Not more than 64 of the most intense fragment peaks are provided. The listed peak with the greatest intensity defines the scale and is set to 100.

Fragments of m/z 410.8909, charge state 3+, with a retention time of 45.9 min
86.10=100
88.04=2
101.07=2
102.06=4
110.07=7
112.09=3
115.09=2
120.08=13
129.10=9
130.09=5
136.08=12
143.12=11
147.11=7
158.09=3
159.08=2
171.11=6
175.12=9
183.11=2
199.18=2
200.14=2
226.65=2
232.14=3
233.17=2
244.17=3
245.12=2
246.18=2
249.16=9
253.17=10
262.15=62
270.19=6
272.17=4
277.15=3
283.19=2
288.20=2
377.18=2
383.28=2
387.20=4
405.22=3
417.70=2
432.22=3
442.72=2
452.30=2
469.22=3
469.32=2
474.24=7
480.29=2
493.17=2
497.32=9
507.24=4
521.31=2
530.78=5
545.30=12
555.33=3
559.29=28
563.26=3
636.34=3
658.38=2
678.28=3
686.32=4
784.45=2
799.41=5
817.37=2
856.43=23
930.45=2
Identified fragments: 175.12 -> y(1) +R, 262.15 -> y(2) +S, 377.18 -> y(3) +D, 563.26 -> y(4) +W, 678.28 -> y(5) +D, 417.70 -> y(6)^2+ +R, 474.24 -> y(7)^2+ +I, 530.78 -> y(8)^2+ +I, 559.29 -> y(9)^2+ +G, 171.11 -> b(2) +LG, 158.09 -> y(1)-NH3, 245.12 -> y(2)-NH3, 817.37 -> y(6)-NH3, 930.45 -> y(7)-NH3, 143.12 -> a(2), 270.19 -> int. IR, 383.28 -> int. IIR, 86.10 -> immonium L/I, 88.04 -> immonium D, 112.09 -> immonium R-NH3
Proposed peptide: LGIIRDWDSR - 0.99
Modified residues: none | Chemical formula: C54H87N17O16 | Theoretical neutral mass: 1229.6517 Da | Mass error: -0.6 ppm | Intensity explained: 56%

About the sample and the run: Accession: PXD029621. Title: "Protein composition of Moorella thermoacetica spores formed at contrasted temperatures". This one is from Moorella thermoacetica ATCC 39073. The sample: strain: ATCC 39073; material: spores; treatment: sporulation at 55 °C; medium: meat liver agar; extract: total spore protein extract. Digestion of the proteins employed trypsin. How were the spectra acquired? On Exactive Plus, using HCD.